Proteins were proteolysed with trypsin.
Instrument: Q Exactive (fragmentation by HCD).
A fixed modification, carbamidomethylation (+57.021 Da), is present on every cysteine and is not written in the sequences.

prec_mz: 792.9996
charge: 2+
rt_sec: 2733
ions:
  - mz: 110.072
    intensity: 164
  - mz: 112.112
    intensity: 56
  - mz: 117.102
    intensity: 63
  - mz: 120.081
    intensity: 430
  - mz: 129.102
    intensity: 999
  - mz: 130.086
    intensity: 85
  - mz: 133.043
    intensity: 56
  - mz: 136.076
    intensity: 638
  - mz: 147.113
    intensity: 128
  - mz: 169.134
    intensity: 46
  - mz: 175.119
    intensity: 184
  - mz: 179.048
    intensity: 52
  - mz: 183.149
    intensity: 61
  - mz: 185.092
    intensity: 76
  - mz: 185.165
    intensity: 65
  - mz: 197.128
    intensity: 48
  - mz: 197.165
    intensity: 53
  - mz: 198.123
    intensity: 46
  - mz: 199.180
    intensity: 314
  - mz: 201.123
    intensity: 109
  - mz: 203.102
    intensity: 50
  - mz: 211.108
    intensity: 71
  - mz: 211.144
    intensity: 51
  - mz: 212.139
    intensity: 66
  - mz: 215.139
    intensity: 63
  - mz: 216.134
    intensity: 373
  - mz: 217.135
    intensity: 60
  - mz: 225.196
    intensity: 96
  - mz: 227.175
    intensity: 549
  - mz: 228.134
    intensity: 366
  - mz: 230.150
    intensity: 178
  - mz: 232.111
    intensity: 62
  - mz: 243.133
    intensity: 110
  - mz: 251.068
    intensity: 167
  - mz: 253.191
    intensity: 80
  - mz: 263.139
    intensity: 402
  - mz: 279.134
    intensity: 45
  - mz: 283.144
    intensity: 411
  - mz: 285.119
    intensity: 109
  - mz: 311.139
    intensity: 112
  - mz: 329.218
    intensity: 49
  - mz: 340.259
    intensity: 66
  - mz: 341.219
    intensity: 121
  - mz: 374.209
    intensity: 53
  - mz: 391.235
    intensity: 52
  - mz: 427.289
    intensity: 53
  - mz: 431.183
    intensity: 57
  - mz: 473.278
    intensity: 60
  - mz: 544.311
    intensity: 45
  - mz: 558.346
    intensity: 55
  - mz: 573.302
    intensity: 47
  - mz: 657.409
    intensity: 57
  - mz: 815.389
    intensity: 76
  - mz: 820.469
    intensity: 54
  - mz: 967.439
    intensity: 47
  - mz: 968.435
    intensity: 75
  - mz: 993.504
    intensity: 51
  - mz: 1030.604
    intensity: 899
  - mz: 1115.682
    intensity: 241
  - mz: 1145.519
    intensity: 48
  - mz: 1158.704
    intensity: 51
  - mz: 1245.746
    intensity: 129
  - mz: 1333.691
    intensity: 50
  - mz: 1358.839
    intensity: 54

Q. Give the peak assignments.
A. y9 (1030.604) | imm(Y) (136.076) | b2 (227.175) | a2 (199.180) | y1 (175.119) | y11 (1245.746) | b3 (340.259) | internal-PLYV (473.278) | y6 (657.409) | y5 (558.346) | y12 (1358.839) | y7 (820.469) | y3 (374.209) | b4 (427.289) | y10 (1158.704) | internal-ISK (329.218) | internal-PLYVA (544.311)

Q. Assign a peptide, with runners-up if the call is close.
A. ILISKPLYVALAQR
ID confidence: 99%
Next best: n/a

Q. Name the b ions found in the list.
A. b2, b3 and b4.

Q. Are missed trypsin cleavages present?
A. No, none.

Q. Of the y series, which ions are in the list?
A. y1, y3, y5, y6, y7, y9, y10, y11 and y12.

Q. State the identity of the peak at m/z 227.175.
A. mz=227.175; ion=b2; description=the first 2 residues (IL), charge 1+